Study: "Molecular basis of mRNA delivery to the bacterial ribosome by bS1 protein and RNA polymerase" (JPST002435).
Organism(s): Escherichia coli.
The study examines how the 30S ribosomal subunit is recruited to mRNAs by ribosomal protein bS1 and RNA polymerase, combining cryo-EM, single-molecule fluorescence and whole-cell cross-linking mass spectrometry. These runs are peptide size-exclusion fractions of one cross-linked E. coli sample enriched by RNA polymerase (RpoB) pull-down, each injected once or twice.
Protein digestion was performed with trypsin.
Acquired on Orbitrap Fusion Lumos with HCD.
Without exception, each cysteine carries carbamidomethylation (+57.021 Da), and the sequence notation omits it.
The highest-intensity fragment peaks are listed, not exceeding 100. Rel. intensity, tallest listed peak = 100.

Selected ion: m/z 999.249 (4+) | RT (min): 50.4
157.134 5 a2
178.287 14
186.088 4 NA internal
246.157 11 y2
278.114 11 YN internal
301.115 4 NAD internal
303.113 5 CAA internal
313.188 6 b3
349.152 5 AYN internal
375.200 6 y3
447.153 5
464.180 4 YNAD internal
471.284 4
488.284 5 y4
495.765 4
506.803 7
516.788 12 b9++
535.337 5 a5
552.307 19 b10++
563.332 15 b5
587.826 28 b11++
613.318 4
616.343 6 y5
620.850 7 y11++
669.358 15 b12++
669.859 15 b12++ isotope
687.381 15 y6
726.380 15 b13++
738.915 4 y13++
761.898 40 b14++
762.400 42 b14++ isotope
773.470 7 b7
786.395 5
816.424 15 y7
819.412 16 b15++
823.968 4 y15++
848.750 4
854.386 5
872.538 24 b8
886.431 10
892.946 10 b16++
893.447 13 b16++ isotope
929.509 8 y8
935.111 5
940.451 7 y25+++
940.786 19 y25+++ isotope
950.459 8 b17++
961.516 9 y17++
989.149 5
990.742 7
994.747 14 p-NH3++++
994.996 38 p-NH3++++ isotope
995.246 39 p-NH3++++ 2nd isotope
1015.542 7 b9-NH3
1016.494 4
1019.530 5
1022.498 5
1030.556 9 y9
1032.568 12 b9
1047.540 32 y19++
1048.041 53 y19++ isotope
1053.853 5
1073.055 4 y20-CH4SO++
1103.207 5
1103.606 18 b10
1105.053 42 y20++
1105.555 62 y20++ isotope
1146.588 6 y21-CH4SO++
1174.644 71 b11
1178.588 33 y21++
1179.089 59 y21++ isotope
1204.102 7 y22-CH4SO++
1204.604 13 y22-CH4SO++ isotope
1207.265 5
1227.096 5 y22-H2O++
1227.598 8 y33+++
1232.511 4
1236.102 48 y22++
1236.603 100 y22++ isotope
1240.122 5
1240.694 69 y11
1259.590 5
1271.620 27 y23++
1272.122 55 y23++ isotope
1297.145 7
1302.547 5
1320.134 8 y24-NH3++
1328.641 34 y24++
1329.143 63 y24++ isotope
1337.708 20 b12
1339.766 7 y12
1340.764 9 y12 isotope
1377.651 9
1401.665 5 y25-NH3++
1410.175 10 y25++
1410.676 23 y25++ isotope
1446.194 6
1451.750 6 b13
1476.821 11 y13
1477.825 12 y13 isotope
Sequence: AIQLHPLVCAAYNADFDGDQM[Oxidation]AVHVPLTLEAQLEAR at M+1
Posterior probability: 90%
Monoisotopic mass: 3991.9561 Da
Protein: DNA-directed RNA polymerase subunit beta' (rpoC, P0A8T8)
Protein positions: 446-481
Neutral mass: 3992.967 Da (M+1 peak)
Order not fixed by the main ion series: A1-Q3, L4-H5, P6-L7, G18-D19, Q20-M21, A22-V23, P26-L27, A35-R36